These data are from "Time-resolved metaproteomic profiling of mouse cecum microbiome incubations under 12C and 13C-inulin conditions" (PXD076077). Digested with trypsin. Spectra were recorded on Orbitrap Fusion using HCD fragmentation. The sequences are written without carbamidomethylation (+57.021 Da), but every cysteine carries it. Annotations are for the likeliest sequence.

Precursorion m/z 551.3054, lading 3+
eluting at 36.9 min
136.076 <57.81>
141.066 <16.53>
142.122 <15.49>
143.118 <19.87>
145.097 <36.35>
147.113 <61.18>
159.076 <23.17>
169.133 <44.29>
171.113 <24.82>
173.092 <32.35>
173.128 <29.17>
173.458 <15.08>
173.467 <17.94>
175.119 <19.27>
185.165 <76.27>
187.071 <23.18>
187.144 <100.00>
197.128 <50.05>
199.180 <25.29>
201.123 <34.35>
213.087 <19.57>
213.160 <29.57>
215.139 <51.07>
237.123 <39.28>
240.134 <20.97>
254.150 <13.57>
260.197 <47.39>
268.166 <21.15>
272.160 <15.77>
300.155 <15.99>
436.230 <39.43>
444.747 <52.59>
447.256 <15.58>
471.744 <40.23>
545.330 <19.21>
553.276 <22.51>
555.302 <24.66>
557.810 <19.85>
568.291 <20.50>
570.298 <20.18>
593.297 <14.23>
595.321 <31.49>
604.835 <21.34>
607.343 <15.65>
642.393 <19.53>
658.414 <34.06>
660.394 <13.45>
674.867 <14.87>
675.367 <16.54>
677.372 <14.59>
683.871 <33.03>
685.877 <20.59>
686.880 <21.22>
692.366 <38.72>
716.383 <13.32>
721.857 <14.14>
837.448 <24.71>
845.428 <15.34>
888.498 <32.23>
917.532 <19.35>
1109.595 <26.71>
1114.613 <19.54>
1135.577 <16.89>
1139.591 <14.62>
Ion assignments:
147.113	y1 +K
260.197	y2 +I
187.144	y3++ +I
1109.595	y10
555.302	y10++
604.835	y11++ +V
683.871	y13++ +GT
173.092	b2 +AT
674.867	y13-H2O++
268.166	b3-H2O
145.097	a2
254.150	TIG-H2O internal
272.160	TIG internal
675.367	y13-H2O++ isotope
Best candidate: ATIGTVGNDEHALIIK (90%)
Precursor error: +0.2 ppm; Bond coverage: 7 of 15; Observed mass: 1650.894 Da; Stretches of unproven order: A1-T2, G4-T5, G7-L13